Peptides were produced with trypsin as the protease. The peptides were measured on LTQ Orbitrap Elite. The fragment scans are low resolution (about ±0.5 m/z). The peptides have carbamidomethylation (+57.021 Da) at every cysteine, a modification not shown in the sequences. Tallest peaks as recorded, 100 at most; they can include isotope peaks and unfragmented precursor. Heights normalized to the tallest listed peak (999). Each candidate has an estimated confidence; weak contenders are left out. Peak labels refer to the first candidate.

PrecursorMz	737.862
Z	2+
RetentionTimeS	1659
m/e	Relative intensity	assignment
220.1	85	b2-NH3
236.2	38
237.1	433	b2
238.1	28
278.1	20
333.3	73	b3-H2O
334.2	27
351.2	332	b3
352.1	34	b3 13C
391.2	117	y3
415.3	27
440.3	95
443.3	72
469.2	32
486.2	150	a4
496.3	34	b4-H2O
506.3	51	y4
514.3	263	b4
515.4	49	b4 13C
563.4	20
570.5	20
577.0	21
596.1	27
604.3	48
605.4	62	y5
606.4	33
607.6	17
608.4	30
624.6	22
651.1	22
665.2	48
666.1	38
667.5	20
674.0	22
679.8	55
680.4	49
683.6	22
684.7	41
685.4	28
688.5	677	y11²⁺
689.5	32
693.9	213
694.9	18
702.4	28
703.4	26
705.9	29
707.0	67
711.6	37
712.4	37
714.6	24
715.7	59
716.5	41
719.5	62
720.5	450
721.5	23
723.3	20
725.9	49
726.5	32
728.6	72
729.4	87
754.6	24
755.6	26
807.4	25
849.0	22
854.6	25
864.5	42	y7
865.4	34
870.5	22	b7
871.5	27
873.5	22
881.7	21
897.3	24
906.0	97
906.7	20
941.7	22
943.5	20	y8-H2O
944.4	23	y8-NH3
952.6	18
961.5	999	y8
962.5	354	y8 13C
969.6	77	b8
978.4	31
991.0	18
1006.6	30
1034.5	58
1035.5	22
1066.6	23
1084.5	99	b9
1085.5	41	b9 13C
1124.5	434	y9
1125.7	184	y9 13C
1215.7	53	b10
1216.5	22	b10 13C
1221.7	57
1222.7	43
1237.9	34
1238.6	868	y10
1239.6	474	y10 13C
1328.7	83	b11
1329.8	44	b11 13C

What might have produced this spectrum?
VHNYPMQVDMLK (confidence 99%)

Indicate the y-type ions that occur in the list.
y3, y4, y5, y7, y8, y9, y10 and y11.

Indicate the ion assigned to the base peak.
At m/z 961.5 the ion is y8, which denotes the last 8 residues (PMQVDMLK), charge 1+.

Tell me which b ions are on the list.
b2, b3, b4, b7, b8, b9, b10 and b11.